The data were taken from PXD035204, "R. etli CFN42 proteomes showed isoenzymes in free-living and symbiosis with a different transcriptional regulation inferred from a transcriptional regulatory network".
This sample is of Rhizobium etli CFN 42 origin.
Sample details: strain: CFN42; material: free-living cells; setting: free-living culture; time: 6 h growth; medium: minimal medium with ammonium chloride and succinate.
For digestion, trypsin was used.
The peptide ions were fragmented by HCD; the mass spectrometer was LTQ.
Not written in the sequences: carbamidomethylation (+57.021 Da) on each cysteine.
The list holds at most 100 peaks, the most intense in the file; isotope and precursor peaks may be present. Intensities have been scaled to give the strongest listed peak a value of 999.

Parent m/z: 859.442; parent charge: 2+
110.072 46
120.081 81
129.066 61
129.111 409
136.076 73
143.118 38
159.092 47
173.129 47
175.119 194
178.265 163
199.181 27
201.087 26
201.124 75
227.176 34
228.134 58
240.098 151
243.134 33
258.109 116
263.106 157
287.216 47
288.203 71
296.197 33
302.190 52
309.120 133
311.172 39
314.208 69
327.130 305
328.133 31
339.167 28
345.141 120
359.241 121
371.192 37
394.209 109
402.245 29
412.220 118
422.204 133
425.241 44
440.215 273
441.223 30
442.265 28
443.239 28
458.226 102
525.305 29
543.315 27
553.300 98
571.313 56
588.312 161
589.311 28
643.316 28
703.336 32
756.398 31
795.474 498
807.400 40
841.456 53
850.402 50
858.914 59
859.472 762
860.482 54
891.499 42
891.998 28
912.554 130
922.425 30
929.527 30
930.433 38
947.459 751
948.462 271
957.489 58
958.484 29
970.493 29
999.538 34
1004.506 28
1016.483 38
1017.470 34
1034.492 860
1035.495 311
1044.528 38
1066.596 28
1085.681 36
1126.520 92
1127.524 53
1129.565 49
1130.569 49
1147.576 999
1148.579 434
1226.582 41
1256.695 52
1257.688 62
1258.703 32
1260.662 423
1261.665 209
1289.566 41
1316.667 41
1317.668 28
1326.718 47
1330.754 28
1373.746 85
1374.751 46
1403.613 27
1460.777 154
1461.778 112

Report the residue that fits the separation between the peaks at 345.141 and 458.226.
The observed gap, 113.085, agrees with the residue mass of leucine or isoleucine (L/I), 113.084.

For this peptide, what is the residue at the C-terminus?
R = arginine.

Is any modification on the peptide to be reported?
No, nothing to report.

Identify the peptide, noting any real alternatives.
1. EQSLILSPFDNDAIR, 99%

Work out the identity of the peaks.
120.08 → F immonium
173.13 → internal-SL-28
175.12 → y1
199.18 → internal-LI-28
201.12 → internal-SL
227.18 → internal-LI
240.10 → b2-18
258.11 → b2
288.20 → y2
296.20 → internal-SLI-18
314.21 → internal-SLI
327.13 → b3-18
328.13 → b3-18 isotope
345.14 → b3
359.24 → y3
440.22 → b4-18
442.27 → internal-QSLI
458.23 → b4
543.32 → a5
553.30 → b5-18
571.31 → b5
588.31 → y5
589.31 → y5 isotope
703.34 → y6
850.40 → y7
930.43 → y8-17
947.46 → y8
948.46 → y8 isotope
1016.48 → y9-18
1017.47 → y9-17
1034.49 → y9
1035.50 → y9 isotope
1129.57 → y10-18
1130.57 → y10-18 isotope
1147.58 → y10
1148.58 → y10 isotope
1260.66 → y11
1261.67 → y11 isotope
1373.75 → y12
1374.75 → y12 isotope
1460.78 → y13
1461.78 → y13 isotope